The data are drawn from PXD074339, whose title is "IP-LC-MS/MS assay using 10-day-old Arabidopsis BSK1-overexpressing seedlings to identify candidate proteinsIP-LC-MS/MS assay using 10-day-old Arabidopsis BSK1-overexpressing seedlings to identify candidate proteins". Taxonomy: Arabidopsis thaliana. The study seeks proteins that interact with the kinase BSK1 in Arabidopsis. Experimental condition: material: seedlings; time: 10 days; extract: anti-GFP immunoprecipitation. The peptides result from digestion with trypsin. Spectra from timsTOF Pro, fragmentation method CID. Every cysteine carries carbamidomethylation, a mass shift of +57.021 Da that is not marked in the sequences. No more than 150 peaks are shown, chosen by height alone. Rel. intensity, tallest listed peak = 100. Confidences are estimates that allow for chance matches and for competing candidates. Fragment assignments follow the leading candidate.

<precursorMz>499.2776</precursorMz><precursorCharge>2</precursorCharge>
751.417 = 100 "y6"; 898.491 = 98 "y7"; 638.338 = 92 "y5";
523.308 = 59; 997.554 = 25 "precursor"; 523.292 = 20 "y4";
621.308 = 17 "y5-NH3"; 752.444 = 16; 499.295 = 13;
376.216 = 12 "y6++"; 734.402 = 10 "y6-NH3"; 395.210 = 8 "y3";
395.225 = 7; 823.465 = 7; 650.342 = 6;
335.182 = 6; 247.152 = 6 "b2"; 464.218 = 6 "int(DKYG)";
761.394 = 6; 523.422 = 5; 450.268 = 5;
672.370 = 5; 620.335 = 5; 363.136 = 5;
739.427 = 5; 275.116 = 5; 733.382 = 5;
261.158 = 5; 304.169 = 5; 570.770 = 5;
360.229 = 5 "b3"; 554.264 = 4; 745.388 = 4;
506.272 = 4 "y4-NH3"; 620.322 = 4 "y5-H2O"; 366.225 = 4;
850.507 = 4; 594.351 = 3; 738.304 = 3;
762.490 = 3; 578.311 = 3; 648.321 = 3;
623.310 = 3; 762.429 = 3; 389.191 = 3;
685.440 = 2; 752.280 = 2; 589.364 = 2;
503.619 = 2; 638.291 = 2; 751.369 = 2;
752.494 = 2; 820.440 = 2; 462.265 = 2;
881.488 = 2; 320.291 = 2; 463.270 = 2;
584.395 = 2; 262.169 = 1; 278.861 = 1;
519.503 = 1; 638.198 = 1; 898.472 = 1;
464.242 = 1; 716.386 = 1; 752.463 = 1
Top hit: VFLDKYGR (confidence 99%)
Molecular formula: C47H72N12O12
Theoretical neutral mass: 996.5393 Da
Error: +1.4 ppm
Intensity explained: 62%
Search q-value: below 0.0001